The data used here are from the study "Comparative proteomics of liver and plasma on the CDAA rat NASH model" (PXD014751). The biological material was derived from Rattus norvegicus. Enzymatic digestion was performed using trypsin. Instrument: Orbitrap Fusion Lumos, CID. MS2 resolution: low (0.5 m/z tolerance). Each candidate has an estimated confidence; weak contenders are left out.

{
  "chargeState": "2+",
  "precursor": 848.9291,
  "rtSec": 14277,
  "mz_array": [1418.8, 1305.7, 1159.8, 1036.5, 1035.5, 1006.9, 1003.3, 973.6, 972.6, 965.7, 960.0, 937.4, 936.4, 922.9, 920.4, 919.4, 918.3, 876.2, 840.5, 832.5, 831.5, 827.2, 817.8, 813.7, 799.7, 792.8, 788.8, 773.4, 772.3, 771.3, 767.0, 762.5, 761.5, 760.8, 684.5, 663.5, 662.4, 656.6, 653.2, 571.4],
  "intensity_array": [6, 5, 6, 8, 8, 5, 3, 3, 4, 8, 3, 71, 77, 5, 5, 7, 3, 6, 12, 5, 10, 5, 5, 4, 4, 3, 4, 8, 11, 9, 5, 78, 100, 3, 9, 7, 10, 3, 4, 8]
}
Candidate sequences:
1. [+229.1629]-ITAFVPNDGC[+57.0215]LNF, 0.60
Fragment annotation: 662.4: b4 | 761.5: b5 | 918.3: y8-H2O | 919.4: y8-NH3 | 920.4: y8-NH3 isotope | 936.4: y8 | 972.6: b7 | 1035.5: y9